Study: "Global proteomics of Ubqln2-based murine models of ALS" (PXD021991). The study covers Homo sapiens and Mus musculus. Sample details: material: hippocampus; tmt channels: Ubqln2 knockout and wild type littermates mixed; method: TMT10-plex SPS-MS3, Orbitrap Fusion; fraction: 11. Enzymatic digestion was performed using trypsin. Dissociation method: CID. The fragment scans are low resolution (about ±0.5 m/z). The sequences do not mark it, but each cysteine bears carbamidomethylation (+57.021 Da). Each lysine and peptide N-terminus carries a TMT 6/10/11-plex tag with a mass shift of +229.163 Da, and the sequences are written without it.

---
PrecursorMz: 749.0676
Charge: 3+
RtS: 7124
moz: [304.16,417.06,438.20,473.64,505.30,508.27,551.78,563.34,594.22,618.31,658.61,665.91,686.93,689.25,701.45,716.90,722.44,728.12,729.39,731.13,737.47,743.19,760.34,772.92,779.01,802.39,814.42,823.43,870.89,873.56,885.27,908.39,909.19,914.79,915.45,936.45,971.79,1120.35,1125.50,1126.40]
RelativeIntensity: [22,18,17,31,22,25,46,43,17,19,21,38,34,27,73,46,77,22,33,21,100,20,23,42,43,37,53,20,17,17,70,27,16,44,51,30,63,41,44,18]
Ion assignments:
m/z 304.16: y2 +ER
m/z 417.06: y3 +L
m/z 701.45: y6 +GQV
m/z 802.39: y7 +T
m/z 915.45: y8 +L
m/z 1125.50: y10 +PL
m/z 563.34: y10 2+
m/z 814.42: y15 2+
m/z 618.31: b4
m/z 438.20: b6 2+ +QE
m/z 1120.35: b9 +ASS
m/z 665.91: b11 2+ +PL
m/z 722.44: b12 2+ +L
m/z 772.92: b13 2+ +T
m/z 914.79: b16 2+ +GQV
m/z 971.79: b17 2+ +L
m/z 551.78: b9-H2O 2+
m/z 743.19: parent-H2O 3+
m/z 1126.40: y10 M+1
Ranked matches:
1) DVSSQEASSPLLTGQVLER	0.90
Precursor mass error: +0.4 ppm
Intensity explained: 54%
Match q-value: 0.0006
Species: Mus musculus
Observed mass: 2244.181 Da